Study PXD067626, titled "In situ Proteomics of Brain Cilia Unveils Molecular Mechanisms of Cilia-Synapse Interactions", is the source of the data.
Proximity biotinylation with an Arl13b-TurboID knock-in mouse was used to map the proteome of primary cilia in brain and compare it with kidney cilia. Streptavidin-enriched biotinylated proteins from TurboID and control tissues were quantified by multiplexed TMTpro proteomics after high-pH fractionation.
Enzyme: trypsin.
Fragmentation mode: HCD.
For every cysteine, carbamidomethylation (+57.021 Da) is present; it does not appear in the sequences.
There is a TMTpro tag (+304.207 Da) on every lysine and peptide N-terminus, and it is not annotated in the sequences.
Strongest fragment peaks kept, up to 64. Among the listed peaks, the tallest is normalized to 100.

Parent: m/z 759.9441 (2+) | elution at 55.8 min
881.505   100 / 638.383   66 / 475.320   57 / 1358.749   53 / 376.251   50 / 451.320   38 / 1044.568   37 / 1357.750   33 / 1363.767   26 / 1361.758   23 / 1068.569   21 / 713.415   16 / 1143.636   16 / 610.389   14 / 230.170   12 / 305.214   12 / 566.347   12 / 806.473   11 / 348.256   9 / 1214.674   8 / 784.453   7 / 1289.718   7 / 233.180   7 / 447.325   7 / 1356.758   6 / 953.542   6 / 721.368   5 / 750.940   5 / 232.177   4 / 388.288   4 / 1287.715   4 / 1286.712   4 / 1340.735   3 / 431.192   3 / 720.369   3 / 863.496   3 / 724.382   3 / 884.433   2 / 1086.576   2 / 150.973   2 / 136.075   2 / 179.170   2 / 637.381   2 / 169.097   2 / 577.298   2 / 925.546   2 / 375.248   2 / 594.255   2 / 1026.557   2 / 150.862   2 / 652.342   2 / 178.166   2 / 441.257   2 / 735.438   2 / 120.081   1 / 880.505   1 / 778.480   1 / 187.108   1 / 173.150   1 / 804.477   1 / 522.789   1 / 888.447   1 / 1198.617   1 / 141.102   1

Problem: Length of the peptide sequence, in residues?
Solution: 8 residues long.

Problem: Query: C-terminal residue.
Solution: Lysine (K).

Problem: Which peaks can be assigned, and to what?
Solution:
451.320,y1 +K
566.347,y2 +D
713.415,y3 +F
784.453,y4 +A
881.505,y5 +P
441.257,y5++
1044.568,y6 +Y
522.789,y6++
1143.636,y7 +V
376.251,b1 +A
475.320,b2 +V
638.383,b3 +Y
735.438,b4 +P
806.473,b5 +A
953.542,b6 +F
1068.569,b7 +D
863.496,y5-H2O
1026.557,y6-H2O
348.256,a1
447.325,a2
610.389,a3
778.480,a5
925.546,a6
750.940,prec-H2O++
141.102,PA-CO internal
169.097,PA internal
431.192,PAFD internal
120.081,Imm-F
136.075,Imm-Y
305.214,intact tag

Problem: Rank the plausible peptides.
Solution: AVYPAFDK
Certainty: 0.99
Competing matches: n/a

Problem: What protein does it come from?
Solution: Mineralization regulator ANKH (Ankh, Q9JHZ2), residues 298 to 305 (shared; other genes: 1).

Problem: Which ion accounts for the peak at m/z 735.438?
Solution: You are looking at b4 at m/z 735.438, which corresponds to the first 4 residues (AVYP), charge 1+.

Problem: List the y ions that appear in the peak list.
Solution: y1, y2, y3, y4, y5, y6 and y7.

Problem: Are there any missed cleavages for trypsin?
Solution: Zero missed sites.